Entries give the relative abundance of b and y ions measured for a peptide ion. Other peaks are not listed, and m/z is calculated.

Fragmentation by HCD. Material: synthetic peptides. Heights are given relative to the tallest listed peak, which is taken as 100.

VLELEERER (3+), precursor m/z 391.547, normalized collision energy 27
175.119   5 "y1"; 213.160   6 "b2"; 230.635   3 "y3^2"; 295.156   8 "y4^2"; 359.678   2 "y5^2"
416.220   18 "y6^2"; 480.741   100 "y7^2"; 537.283   89 "y8^2"

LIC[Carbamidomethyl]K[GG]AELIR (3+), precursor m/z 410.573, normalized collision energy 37
175.119   54 "y1"; 227.175   15 "b2"; 288.203   29 "y2"; 387.206   5 "b3"; 401.287   41 "y3"
530.330   42 "y4"; 601.367   100 "y5"; 629.344   6 "b4"; 843.505   11 "y6"; 1003.535   5 "y7"

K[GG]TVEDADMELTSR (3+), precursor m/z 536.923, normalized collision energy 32
175.119   12 "y1"; 238.645   3 "y4^2"; 262.151   15 "y2"; 344.193   7 "b2"; 363.199   63 "y3"
368.687   3 "y6^2"; 379.688   1 "b6^2"; 437.201   2 "b7^2"; 443.261   15 "b3"; 476.283   100 "y4"
572.304   10 "b4"; 605.325   80 "y5"; 687.331   21 "b5"; 736.366   25 "y6"; 758.368   12 "b6"
851.393   11 "y7"; 873.395   44 "b7"; 922.430   1 "y8"; 1004.435   7 "b8"; 1037.457   1 "y9"
1133.478   4 "b9"

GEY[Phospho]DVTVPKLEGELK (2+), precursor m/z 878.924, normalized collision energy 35
147.113   8 "y1"; 187.071   14 "b2"; 260.197   11 "y2"; 430.101   22 "b3"; 446.261   13 "y4"
457.271   4 "y8^2"; 545.128   42 "b4"; 575.304   13 "y5"; 644.196   9 "b5"; 688.388   14 "y6"
745.244   6 "b6"; 816.483   4 "y7"; 913.535   100 "y8"; 1012.604   14 "y9"; 1113.651   25 "y10"
1212.720   4 "y11"; 1327.747   5 "y12"

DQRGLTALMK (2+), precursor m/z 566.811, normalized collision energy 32
147.113   39 "y1"; 244.093   2 "b2"; 278.153   38 "y2"; 336.177   1 "b6^2"; 371.696   8 "b7^2"
391.237   6 "y3"; 400.194   3 "b3"; 428.238   4 "b8^2"; 445.268   1 "y8^2"; 462.274   3 "y4"
509.297   100 "y9^2"; 563.322   3 "y5"; 570.299   2 "b5"; 671.347   4 "b6"; 733.428   4 "y7"
742.384   33 "b7"; 855.468   52 "b8"; 986.509   23 "b9"

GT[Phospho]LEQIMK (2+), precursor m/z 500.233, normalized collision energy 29
147.113   63 "y1"; 239.043   5 "b2"; 278.153   48 "y2"; 381.215   11 "y6^2"; 391.237   13 "y3"
519.296   25 "y4"; 648.339   100 "y5"; 761.423   45 "y6"

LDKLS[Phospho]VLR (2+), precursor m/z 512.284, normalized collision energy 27
175.119   27 "y1"; 229.118   18 "b2"; 288.203   13 "y2"; 357.213   17 "b3"; 387.271   18 "y3"
398.228   100 "y6^2"; 455.742   75 "y7^2"; 470.297   27 "b4"; 554.270   37 "y4"; 667.354   21 "y5"
795.449   22 "y6"; 849.448   4 "b7"; 910.476   15 "y7"

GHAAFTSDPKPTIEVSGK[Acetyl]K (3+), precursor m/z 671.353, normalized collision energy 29
147.113   10 "y1"; 195.088   40 "b2"; 266.125   29 "b3"; 317.218   2 "y2"; 337.162   20 "b4"
374.240   3 "y3"; 461.272   11 "y4"; 484.230   13 "b5"; 500.787   36 "y9^2"; 560.340   7 "y5"
564.835   7 "y10^2"; 585.278   9 "b6"; 613.361   67 "y11^2"; 689.383   9 "y6"; 764.914   9 "y14^2"
787.337   60 "b8"; 802.467   7 "y7"; 838.449   14 "y15^2"; 873.967   20 "y16^2"; 903.515   8 "y8"
909.486   49 "y17^2"; 1000.567   100 "y9"; 1225.715   9 "y11"

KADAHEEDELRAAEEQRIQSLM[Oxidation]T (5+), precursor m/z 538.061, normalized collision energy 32
120.066   51 "y1"; 200.139   2 "b2"; 262.135   12 "b5^2"; 267.101   17 "y2"; 315.166   15 "b3"
326.656   12 "b6^2"; 386.203   4 "b4"; 391.177   7 "b7^2"; 448.691   5 "b8^2"; 513.212   6 "b9^2"
522.578   2 "b14^3"; 523.262   12 "b5"; 565.592   6 "b15^3"; 647.805   2 "b11^2"; 660.312   3 "b17^3"
698.007   8 "b18^3"; 722.011   2 "y18^3"; 740.693   24 "b19^3"; 769.703   100 "b20^3"; 783.363   4 "b14^2"
807.398   20 "b21^3"; 847.884   3 "b15^2"